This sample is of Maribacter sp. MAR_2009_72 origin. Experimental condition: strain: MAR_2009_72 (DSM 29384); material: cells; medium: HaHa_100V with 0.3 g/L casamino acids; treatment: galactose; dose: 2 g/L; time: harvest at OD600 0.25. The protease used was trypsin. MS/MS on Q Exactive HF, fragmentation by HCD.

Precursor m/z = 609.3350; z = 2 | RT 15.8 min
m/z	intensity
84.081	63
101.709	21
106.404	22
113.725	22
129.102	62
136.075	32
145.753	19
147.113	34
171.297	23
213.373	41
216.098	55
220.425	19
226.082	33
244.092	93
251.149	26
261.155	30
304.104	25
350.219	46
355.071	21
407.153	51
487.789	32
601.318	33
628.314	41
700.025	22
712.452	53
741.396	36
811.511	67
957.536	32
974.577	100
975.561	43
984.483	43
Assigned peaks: 147.113 [y1], 261.155 [y2], 712.452 [y6], 811.511 [y7], 974.577 [y8], 487.789 [y8++], 244.092 [b2], 407.153 [b3], 129.102 [y1-H2O], 957.536 [y8-NH3], 226.082 [b2-H2O], 216.098 [a2], 84.081 [imm. K-NH3], 136.075 [imm. Y]
Hits:
- NEYVVRPVNK - confident
Modified residues: none
Theoretical neutral mass: 1216.6564 Da
Precursor mass error: -0.8 ppm
Bonds covered: 5 of 9